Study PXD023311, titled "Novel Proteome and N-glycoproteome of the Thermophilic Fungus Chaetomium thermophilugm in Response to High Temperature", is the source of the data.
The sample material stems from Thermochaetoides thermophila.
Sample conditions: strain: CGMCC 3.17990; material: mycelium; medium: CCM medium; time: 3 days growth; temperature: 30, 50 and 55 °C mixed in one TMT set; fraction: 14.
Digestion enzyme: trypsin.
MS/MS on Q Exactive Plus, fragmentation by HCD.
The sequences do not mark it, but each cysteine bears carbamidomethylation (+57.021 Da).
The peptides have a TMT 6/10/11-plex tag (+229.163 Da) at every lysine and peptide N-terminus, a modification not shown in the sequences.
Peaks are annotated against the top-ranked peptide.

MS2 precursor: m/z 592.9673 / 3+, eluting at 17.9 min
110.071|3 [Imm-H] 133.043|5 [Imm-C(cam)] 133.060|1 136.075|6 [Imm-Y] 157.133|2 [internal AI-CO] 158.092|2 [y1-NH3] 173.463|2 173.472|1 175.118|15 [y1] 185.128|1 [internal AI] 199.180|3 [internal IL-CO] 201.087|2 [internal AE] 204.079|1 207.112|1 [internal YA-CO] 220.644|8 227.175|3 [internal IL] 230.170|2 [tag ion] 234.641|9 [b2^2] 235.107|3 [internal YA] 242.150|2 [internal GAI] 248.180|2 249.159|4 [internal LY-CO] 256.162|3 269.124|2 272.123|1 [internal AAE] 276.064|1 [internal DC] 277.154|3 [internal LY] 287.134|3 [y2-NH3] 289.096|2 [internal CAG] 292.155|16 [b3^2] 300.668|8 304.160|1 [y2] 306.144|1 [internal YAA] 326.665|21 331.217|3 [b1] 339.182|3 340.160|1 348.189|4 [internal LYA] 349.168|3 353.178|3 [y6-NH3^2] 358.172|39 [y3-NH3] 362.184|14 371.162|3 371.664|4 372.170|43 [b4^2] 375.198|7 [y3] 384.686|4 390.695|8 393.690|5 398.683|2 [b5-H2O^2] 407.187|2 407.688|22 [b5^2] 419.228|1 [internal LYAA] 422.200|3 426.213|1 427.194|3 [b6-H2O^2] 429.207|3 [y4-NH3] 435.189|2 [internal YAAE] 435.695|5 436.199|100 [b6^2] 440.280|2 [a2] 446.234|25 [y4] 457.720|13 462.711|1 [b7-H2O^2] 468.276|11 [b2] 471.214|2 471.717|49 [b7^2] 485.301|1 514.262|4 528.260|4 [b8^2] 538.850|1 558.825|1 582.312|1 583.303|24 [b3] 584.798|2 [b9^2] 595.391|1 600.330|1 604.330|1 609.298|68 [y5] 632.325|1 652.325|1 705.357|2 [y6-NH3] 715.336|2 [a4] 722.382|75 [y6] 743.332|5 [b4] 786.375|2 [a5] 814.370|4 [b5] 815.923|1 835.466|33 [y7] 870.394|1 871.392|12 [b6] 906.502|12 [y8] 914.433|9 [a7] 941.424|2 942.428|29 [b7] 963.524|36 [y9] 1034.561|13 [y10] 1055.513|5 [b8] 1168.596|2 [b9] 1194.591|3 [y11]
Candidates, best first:
- THDCAGAILYAAER, near certain, 99%
Mods: only the fixed ones
Matched intensity: 85%
Backbone bonds with an ion: 13 of 13
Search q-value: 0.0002
Protein: Isovaleryl-CoA dehydrogenase-like protein (CTHT_0013310, G0S1E5)
Taxon: Chaetomium thermophilum
Neutral mass: 1775.880 Da
Order not fixed by the main ion series: none